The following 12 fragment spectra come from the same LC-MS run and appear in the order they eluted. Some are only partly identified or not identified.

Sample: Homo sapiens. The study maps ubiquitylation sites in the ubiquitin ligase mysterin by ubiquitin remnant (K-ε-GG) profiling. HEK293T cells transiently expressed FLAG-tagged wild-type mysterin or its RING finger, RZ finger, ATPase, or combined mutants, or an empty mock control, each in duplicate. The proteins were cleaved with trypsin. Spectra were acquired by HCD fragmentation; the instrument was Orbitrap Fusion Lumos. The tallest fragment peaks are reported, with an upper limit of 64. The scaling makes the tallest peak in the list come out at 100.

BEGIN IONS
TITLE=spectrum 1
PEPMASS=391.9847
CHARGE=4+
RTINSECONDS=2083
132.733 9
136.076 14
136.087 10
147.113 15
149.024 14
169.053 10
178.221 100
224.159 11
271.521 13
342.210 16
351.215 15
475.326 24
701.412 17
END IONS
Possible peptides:
* KHGSK(gg)LVPESLKK (0.50)
* K(gg)HGSKLVPESLKK (0.40)
Assigned peaks, taking the likeliest candidate:
* 147.113 = y1
* 342.210 = y6-H2O++
* 351.215 = y6++
* 475.326 = y4
* 701.412 = y6

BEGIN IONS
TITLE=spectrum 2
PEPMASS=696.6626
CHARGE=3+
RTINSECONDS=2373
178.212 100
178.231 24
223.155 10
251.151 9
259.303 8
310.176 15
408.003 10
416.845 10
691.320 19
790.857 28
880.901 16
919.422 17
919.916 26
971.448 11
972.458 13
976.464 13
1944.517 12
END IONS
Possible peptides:
* HLNK(gg)MQNHGYENPTYK (0.90)
Calculated monoisotopic mass: 2086.9643 Da; Matched intensity: 42%; Residues whose order the peaks leave open: H1-L2, N3-H8, G9-N12, P13-T14, Y15-K16
Assigned peaks:
* 223.155 = a2
* 251.151 = b2
* 310.176 = y2
* 790.857 = b12++
* 880.901 = b14-H2O++
* 919.422 = y14++
* 919.916 = y14++ iso1
* 971.448 = y8
* 972.458 = y8 iso1

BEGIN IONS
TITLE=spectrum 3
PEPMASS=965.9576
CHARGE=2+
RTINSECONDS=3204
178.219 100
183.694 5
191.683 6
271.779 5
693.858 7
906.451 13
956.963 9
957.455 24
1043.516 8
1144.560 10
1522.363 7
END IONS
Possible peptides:
* ENSDVK(gg)THGPFEAVMR (0.90)
Calculated monoisotopic mass: 1929.9003 Da; Matched intensity: 37%; Residues whose order the peaks leave open: E1-V5, G9-R16
Assigned peaks:
* 693.858 = y11++
* 906.451 = y8
* 956.963 = p-H2O++
* 957.455 = p-NH3++
* 1043.516 = y9
* 1144.560 = y10

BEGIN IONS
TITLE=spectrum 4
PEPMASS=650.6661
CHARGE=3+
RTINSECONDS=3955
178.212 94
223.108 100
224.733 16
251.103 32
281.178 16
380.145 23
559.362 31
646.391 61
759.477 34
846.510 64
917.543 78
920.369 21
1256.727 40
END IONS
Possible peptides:
* SYEAQDPEIASLSGK(gg)LK (0.98)
Calculated monoisotopic mass: 1948.9742 Da; Matched intensity: 79%; Residues whose order the peaks leave open: S1-Y2, A4-D6, P7-E8, G14-K17
Assigned peaks:
* 223.108 = a2
* 251.103 = b2
* 380.145 = b3
* 559.362 = y4
* 646.391 = y5
* 759.477 = y6
* 846.510 = y7
* 917.543 = y8
* 920.369 = b8
* 1256.727 = y11

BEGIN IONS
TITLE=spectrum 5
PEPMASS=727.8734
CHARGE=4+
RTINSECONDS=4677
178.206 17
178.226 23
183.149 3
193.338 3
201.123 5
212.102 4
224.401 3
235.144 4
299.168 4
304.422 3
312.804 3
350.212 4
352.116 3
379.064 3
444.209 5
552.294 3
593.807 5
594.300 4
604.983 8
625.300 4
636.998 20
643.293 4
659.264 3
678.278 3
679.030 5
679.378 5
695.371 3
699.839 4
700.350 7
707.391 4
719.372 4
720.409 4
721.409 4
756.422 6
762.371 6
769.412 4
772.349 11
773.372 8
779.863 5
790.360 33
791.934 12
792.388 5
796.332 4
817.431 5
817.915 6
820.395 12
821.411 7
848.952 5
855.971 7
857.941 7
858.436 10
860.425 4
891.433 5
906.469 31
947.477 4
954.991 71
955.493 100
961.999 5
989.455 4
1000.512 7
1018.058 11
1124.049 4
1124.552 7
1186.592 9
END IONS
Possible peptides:
* LPDDTTFPLPPPRPKNVIFEDEEK(gg) (0.30)
* LPDDTTFPLPPPRPK(gg)NVIFEDEEK (0.30)
Assigned peaks, taking the likeliest candidate:
* 183.149 = a2
* 636.998 = y15+++
* 643.293 = b6
* 762.371 = a7
* 772.349 = b7-H2O
* 790.360 = b7
* 857.941 = y13++
* 858.436 = y13++ iso1
* 906.469 = y14++
* 954.991 = y15++
* 955.493 = y15++ iso1

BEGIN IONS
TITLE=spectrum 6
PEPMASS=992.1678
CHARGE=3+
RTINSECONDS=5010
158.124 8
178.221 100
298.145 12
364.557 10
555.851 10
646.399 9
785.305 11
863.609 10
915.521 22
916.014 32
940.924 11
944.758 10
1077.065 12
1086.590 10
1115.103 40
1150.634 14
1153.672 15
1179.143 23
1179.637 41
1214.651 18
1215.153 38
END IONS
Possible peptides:
* GDSTGEAGAGGGVEPSLEHLLDIQGLPK(gg)R (0.90)
Calculated monoisotopic mass: 2973.4792 Da; Matched intensity: 58%; Residues whose order the peaks leave open: G1-E6, G11-E14, P15-L20, L21-R29
Assigned peaks:
* 785.305 = b10-H2O
* 915.521 = y15++
* 916.014 = y15++ iso1
* 1086.590 = y19++
* 1115.103 = y20++
* 1150.634 = y21++
* 1153.672 = y9
* 1179.143 = y22++
* 1179.637 = y22++ iso1
* 1214.651 = y23++
* 1215.153 = y23++ iso1

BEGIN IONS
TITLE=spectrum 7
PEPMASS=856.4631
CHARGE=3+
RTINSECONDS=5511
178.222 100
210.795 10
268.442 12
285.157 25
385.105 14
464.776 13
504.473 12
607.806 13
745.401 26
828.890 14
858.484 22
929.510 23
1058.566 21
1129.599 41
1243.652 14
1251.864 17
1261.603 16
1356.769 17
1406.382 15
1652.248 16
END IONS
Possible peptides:
* VANLC(cam)GINQK(gg)LLAEALNQVTQR (0.90)
Calculated monoisotopic mass: 2566.3650 Da; Matched intensity: 36%; Residues whose order the peaks leave open: V1-N3, L4-L12, N17-R22
Assigned peaks:
* 285.157 = b3
* 745.401 = y6
* 858.484 = y7
* 929.510 = y8
* 1058.566 = y9
* 1129.599 = y10

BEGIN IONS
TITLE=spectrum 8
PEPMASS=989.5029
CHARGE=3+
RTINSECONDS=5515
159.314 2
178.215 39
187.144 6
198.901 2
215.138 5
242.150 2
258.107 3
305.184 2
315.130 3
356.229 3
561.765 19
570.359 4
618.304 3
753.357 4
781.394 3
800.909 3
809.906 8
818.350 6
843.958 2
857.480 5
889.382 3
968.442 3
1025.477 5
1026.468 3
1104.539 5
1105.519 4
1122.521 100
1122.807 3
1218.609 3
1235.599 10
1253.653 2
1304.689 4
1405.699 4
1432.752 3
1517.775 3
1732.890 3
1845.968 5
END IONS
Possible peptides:
* TILK(gg)SSLSC(cam)SLQEGLIPGSQFWDASK (0.90)
Calculated monoisotopic mass: 2965.4855 Da; Matched intensity: 69%; Residues whose order the peaks leave open: T1-I2, L3-K4, S5-L11, S19-Q20, F21-D23, A24-K26
Assigned peaks:
* 187.144 = a2
* 215.138 = b2
* 242.150 = int(LQ)
* 258.107 = int(QE)
* 305.184 = y3
* 315.130 = int(QEG)
* 356.229 = int(LK(gg))
* 561.765 = y10++
* 570.359 = b4
* 618.304 = y11++
* 753.357 = y6
* 781.394 = b13++
* 800.909 = b14-H2O++
* 809.906 = b14++
* 968.442 = y8
* 1025.477 = y9
* 1122.521 = y10
* 1235.599 = y11
* 1304.689 = b11
* 1405.699 = y13
* 1432.752 = b12

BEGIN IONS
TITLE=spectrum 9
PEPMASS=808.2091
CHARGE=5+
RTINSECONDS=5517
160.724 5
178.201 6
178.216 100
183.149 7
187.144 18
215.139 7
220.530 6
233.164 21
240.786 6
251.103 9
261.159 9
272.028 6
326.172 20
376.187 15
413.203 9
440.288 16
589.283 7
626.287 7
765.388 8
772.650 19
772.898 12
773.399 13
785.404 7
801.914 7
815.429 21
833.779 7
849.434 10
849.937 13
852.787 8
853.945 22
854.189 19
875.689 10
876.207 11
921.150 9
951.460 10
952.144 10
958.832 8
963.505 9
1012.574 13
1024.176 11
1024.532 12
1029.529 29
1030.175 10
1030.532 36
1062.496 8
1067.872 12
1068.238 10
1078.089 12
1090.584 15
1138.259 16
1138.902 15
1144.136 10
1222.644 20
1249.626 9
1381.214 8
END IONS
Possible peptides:
* IFDYSPLDPTQDFNTQMTK(gg)LGHGLLSGQYSKPPVK (0.85)
Calculated monoisotopic mass: 4036.0041 Da; Matched intensity: 26%; Residues whose order the peaks leave open: I1-F2, Y4-S5, P6-L7, P9-T10, Q11-Q16, T18-L25, S26-K31, P32-K35
Assigned peaks:
* 233.164 = a2
* 261.159 = b2
* 326.172 = int(PLD)
* 376.187 = b3
* 413.203 = int(SPLD)
* 440.288 = y4
* 626.287 = b5
* 951.460 = b8
* 963.505 = y25+++
* 1012.574 = y18++
* 1029.529 = y27+++
* 1067.872 = y28+++
* 1078.089 = y19++
* 1090.584 = y10

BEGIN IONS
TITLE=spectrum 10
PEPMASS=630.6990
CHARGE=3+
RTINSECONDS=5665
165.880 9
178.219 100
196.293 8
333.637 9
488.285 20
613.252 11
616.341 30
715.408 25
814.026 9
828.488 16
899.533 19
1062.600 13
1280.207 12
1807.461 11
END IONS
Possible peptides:
* GGPVK(gg)IDPLALVQAIER (0.90)
Calculated monoisotopic mass: 1889.0734 Da; Matched intensity: 42%; Residues whose order the peaks leave open: G1-L9, A14-R17
Assigned peaks:
* 488.285 = y4
* 616.341 = y5
* 715.408 = y6
* 828.488 = y7
* 899.533 = y8
* 1062.600 = b10

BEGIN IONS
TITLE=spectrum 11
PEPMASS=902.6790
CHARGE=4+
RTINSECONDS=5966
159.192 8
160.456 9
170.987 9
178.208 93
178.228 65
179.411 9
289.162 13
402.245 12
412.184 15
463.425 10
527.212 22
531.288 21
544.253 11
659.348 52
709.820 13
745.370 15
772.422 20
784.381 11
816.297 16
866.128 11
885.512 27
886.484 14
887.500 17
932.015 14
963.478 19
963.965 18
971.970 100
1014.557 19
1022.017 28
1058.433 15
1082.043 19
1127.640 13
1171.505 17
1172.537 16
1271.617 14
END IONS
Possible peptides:
* GNTK(gg)VMSEMLTEMVPGQEDSSDLELLQELNR (0.90)
Calculated monoisotopic mass: 3606.6852 Da; Matched intensity: 43%; Residues whose order the peaks leave open: G1-M6, S7-V14, P15-D22, N30-R31
Assigned peaks:
* 289.162 = y2
* 402.245 = y3
* 412.184 = int(PGQE)
* 527.212 = int(PGQED)
* 531.288 = y4
* 659.348 = y5
* 709.820 = b12-NH3++
* 745.370 = b6
* 772.422 = y6
* 885.512 = y7
* 971.970 = y17++
* 1014.557 = y8
* 1127.640 = y9

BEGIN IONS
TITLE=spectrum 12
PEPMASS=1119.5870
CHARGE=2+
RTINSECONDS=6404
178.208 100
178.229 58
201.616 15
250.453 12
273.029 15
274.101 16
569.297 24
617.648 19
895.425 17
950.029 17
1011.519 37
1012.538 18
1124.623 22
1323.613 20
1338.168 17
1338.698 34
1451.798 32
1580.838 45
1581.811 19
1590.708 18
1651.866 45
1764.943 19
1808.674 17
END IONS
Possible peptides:
* SGEVTLAEIDVIFK(gg)DFVNK (0.85)
* SGEVTLAEIDVIFKDFVNK(gg) (0.05)
Calculated monoisotopic mass: 2237.1580 Da; Matched intensity: 43%; Residues whose order the peaks leave open: S1-E3, V4-T5, D10-V11, F13-K19
Assigned peaks, taking the likeliest candidate:
* 274.101 = b3
* 569.297 = b6-H2O
* 1011.519 = y7
* 1124.623 = y8
* 1338.698 = y10
* 1451.798 = y11
* 1580.838 = y12
* 1651.866 = y13
* 1764.943 = y14